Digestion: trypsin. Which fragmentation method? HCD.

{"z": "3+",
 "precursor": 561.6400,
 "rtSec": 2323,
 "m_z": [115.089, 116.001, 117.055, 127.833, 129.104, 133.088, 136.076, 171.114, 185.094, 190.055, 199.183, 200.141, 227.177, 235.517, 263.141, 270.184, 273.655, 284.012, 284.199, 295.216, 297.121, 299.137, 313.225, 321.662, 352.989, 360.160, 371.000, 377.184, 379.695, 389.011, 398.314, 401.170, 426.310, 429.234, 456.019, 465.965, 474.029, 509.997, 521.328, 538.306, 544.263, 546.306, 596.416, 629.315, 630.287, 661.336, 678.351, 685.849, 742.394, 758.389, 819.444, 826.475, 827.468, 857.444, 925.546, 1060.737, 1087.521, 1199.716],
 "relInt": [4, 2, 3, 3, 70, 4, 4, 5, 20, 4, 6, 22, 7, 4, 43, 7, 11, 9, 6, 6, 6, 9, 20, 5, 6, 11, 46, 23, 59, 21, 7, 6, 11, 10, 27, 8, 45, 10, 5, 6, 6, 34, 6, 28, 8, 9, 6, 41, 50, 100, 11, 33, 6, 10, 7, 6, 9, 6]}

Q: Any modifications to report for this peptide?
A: Negative.

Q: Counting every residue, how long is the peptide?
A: 16 residues long.

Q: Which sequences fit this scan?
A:
* AKLIGIDDVPDARGDK (90%)

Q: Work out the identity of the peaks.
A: y1-H2O at 129.104, int IG at 171.114, int LI-CO at 199.183, b2 at 200.141, int LI at 227.177, y5 2+ at 273.655, int LIG at 284.199, b3-H2O at 295.216, b3 at 313.225, y7 2+ at 379.695, a4 at 398.314, int GIDD at 401.170, b4 at 426.310, y8 2+ at 429.234, y10 2+ at 544.263, y5 at 546.306, b6 at 596.416, y12 2+ at 629.315, y6 at 661.336, y13 2+ at 685.849, y14 2+ at 742.394, y7 at 758.389, b8 at 826.475, y8 at 857.444, b9 at 925.546, y10 at 1087.521

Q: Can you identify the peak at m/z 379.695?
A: That peak, m/z 379.695, is y7 2+: the last 7 residues (PDARGDK), charge 2+.

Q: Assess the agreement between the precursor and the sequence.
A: Theoretical m/z = 561.6406, thus error = -1.0 ppm.

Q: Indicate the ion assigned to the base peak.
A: m/z 758.389: y7, the last 7 residues (PDARGDK), charge 1+.